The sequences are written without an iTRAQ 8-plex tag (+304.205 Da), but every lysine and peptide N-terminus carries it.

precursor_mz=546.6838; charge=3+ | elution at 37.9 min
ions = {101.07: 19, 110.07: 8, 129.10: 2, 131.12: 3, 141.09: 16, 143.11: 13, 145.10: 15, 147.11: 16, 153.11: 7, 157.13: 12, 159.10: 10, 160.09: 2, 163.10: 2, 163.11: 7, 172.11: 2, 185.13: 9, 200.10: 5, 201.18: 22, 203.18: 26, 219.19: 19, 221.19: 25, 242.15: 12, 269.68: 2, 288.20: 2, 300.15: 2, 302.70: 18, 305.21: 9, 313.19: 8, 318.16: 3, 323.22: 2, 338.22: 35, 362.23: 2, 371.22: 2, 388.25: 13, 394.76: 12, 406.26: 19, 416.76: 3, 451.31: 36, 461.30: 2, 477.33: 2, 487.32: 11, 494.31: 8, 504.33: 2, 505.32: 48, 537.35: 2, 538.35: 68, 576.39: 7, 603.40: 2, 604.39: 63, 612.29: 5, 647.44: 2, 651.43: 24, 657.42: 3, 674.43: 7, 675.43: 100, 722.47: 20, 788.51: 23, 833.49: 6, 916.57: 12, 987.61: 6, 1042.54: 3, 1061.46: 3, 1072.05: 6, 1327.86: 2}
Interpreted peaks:
675.43,b4
538.35,y2
604.39,b3
505.32,b2
451.31,y1
651.43,y3
788.51,b5
722.47,y4
101.07,imm Q
406.26,b1
157.13,int. AL-CO
242.15,int. LQ
916.57,b6
487.32,b2-H2O
305.21,intact tag
185.13,int. AL
313.19,int. ALQ
576.39,a3
987.61,b7
833.49,y5-NH3
200.10,int. QA
657.42,b4-H2O
416.76,y5-H2O++
477.33,a2
647.44,a4
269.68,y2++
172.11,int. QA-CO
Possible peptides: {"TVVALQALSK": "99%"}
Molecular formula: C60[13C]14H132N18[15N]2O20
Monoisotopic mass: 1637.0337 Da
Intensity explained: 62%
Bond coverage: 9 of 9
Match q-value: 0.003
Observed mass: 1637.030 Da
Specificity: one end was not made by the enzyme

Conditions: The study asks how obesity changes the protein cargo of circulating small extracellular vesicles (sEVs) and how this affects breast cancer. Plasma sEVs from C57BL/6 mice fed a high fat diet or a matched control diet (4 female and 4 male each) were profiled by iTRAQ 8-plex quantitative proteomics, with all groups pooled into one labelled mixture. Conditions of this sample: organism: Mus musculus; strain: C57BL/6; material: circulating small extracellular vesicles from blood; extract: ultracentrifugation-purified small extracellular vesicles, tryptic peptides; diet: control diet and high fat diet samples mixed (iTRAQ). Proteolytic enzyme: trypsin. Instrument = Q Exactive.